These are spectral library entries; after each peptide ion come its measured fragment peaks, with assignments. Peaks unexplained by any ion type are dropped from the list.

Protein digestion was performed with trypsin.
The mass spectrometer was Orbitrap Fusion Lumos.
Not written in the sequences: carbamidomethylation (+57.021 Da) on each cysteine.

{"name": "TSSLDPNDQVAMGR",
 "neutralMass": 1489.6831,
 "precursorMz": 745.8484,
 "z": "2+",
 "peak_mz": [161.092, 171.076, 173.128, 175.118, 189.087, 201.123, 212.103, 232.140, 258.108, 276.119, 298.139, 316.150, 327.129, 363.180, 371.191, 403.182, 434.218, 455.189, 486.220, 504.230, 533.287, 554.255, 625.290, 644.320, 661.344, 776.371, 873.383, 890.416, 970.438, 987.466, 1085.461, 1102.492, 1215.577, 1302.604],
 "h": [447, 456, 528, 162, 490, 392, 206, 445, 1304, 327, 153, 705, 271, 416, 251, 203, 959, 273, 213, 319, 502, 220, 115, 123, 1202, 611, 131, 680, 363, 9999, 146, 1859, 342, 327],
 "annotation": ["a2", "b2-H2O", "internal-SL-CO", "y1", "b2", "internal-SL", "internal-PN", "y2", "b3-H2O", "b3", "internal-SLD-H2O", "internal-SLD", "internal-DPN", "y3", "b4-H2O", "internal-SSLD", "y4", "internal-PNDQ", "b5-H2O", "b5", "y5", "internal-PNDQV", "internal-PNDQVA", "y6-NH3", "y6", "y7", "y8-NH3", "y8", "y9-NH3", "y9", "y10-NH3", "y10", "y11", "y12"]}
Reliability: 99%